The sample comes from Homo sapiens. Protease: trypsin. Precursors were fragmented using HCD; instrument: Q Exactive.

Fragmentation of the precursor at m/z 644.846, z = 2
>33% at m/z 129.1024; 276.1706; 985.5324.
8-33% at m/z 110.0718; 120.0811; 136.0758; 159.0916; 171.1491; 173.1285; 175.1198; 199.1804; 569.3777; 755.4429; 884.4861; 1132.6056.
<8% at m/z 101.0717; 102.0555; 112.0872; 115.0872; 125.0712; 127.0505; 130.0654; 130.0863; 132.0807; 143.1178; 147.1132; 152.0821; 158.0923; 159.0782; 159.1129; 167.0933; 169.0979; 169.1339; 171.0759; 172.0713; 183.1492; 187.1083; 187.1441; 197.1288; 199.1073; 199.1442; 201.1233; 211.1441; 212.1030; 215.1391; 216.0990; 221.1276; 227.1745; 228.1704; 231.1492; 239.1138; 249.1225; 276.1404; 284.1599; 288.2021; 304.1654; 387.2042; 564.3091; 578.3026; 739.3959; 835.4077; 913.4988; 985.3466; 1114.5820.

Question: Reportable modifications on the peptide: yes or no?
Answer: Yes, the following: carbamidomethylation on the N-terminus.

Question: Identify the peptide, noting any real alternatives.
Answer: (+57.02)-VFTEGEPLALR
Certainty: 85%
Alternative assignments: other (confidence 15%)

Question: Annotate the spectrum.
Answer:
* 102.0555 = E immonium
* 112.0872 = R-NH3 immonium
* 120.0811 = F immonium
* 129.1024 = a(1)
* 158.0923 = y(1)-NH3
* 175.1198 = y(1)
* 183.1492 = internal-PL-CO
* 211.1441 = internal-PL
* 221.1276 = internal-FT-CO
* 249.1225 = internal-FT
* 276.1706 = a(2)
* 288.2021 = y(2)
* 304.1654 = b(2)
* 387.2042 = b(3)-H2O
* 569.3777 = y(5)
* 755.4429 = y(7)
* 884.4861 = y(8)
* 985.5324 = y(9)
* 1114.5820 = b(10)
* 1132.6056 = y(10)

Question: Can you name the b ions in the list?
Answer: b2 and b10.

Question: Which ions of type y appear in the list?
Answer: y1, y2, y5, y7, y8, y9 and y10.

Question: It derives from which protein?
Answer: High affinity immunoglobulin gamma Fc receptor I (FCGR1A, P12314), residues 113 to 123.